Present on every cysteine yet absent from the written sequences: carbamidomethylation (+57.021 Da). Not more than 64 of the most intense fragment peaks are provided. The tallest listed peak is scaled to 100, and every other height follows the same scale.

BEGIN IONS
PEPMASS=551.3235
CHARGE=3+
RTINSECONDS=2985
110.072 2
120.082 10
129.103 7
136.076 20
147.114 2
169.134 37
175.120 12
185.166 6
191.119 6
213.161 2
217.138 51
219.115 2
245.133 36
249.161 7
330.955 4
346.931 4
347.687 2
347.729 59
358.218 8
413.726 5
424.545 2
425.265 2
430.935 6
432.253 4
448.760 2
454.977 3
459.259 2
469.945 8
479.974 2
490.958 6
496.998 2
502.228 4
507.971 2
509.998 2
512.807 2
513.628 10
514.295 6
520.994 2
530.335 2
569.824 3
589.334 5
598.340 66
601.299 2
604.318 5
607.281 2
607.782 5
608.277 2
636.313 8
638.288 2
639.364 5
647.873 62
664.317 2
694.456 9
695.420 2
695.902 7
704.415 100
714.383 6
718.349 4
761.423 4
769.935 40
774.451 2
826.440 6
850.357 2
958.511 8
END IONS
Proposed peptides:
  IMLVGNKSDLRHLR	confident, 99%
Formula: C71H126N24O19S
Calculated monoisotopic mass: 1650.9352 Da
Precursor error: +8.2 ppm
Residues the ladder does not order: S8-D9, L10-R11, H12-L13
Matched peaks: 110.072 imm. H, 175.120 y1, 185.166 int(LV-CO), 213.161 int(LV), 217.138 a2, 245.133 b2, 347.729 y5++, 358.218 b3, 413.726 b8-NH3++, 425.265 y3, 432.253 y11+++, 448.760 y7++, 469.945 y12+++, 512.807 y8++, 513.628 y13+++, 569.824 y9++, 589.334 y10-H2O++, 598.340 y10++, 639.364 y11-NH3++, 647.873 y11++, 694.456 y5, 695.902 y12-NH3++, 704.415 y12++, 761.423 y13-NH3++, 769.935 y13++, 958.511 b9

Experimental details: The origin of the sample is Homo sapiens. The data were collected using HCD fragmentation.